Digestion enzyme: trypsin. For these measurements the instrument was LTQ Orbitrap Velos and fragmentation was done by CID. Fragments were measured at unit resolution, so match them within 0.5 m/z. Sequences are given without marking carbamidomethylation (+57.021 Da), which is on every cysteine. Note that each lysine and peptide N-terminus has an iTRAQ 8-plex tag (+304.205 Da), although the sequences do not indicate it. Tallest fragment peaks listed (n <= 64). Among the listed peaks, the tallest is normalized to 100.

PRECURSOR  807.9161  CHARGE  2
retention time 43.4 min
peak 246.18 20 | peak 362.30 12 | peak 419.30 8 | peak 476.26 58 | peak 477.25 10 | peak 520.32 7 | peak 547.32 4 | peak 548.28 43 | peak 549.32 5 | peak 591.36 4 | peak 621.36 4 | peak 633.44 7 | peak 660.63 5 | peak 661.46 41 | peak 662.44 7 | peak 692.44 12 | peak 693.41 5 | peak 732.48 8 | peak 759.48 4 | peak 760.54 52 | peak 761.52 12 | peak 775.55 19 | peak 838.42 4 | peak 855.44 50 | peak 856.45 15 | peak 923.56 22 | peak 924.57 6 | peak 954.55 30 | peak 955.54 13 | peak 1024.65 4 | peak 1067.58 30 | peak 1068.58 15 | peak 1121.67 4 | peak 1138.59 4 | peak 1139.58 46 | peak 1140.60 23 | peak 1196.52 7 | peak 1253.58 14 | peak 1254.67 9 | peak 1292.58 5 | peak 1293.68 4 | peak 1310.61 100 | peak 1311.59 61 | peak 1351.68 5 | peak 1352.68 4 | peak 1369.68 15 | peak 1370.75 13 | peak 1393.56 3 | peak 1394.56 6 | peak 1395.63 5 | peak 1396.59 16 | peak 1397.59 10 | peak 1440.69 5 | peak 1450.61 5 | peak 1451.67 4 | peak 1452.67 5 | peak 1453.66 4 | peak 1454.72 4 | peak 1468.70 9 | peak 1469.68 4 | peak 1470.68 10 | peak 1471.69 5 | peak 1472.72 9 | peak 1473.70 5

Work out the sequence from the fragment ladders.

Converting the precursor at m/z 807.9161 (2+) to neutral mass gives 1613.818 Da.

y series, reading in from the C-terminus, initial value water plus a proton (19.018):
y2 246.18: +227.16 = possibly A + R, or L/I + N, or Q + V
y4 476.26: +230.08 = possibly D + D, or E + T, or M + V
y5 591.36: +115.10 = D
y6 692.44: +101.08 = T
y7 855.44: +163.00 = Y
y8 954.55: +99.11 = V
y9 1067.58: +113.03 = L/I
y10 1196.52: +128.94 = E
y11 1253.58: +57.06 = G
Step from the final y ion to the whole peptide (MH+): 361.24 = G with the terminal +304.21

b ions in order from the N-terminus, measured from a proton (1.007):
b1 362.30: +361.29 = G with the terminal +304.21
b2 419.30: +57.00 = G
b3 548.28: +128.98 = E
b4 661.46: +113.18 = L/I
b5 760.54: +99.08 = V
b6 923.56: +163.02 = Y
b7 1024.65: +101.09 = T
b8 1139.58: +114.93 = D
b10 1369.68: +230.10 = possibly D + D, or E + T, or M + V
b11 1440.69: +71.01 = A
Final b -> MH+ less water: 156.12 = R

So far the sequence reads GGELVYTD[230.10 Da]AR, with masses in place of the unread parts. L stands for leucine or isoleucine, which have the same mass.

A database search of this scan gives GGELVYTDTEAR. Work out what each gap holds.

The gap of 230.10 is TE, calculated 230.090.
The peptide's calculated mass is 1613.820 Da.

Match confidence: 99%
Labelled peaks: 246.18 = y2, 362.30 = b1, 419.30 = b2, 476.26 = y4, 477.25 = y4+i, 520.32 = a3, 548.28 = b3, 549.32 = b3+i, 591.36 = y5, 633.44 = a4, 661.46 = b4, 662.44 = b4+i, 692.44 = y6, 693.41 = y6+i, 732.48 = a5, 760.54 = b5, 761.52 = b5+i, 838.42 = y7-NH3, 855.44 = y7, 856.45 = y7+i, 923.56 = b6, 924.57 = b6+i, 954.55 = y8, 955.54 = y8+i, 1024.65 = b7, 1067.58 = y9, 1068.58 = y9+i, 1121.67 = b8-H2O, 1139.58 = b8, 1140.60 = b8+i, 1196.52 = y10, 1253.58 = y11, 1254.67 = y11+i, 1351.68 = b10-H2O, 1352.68 = b10-H2O+i, 1369.68 = b10, 1370.75 = b10+i, 1440.69 = b11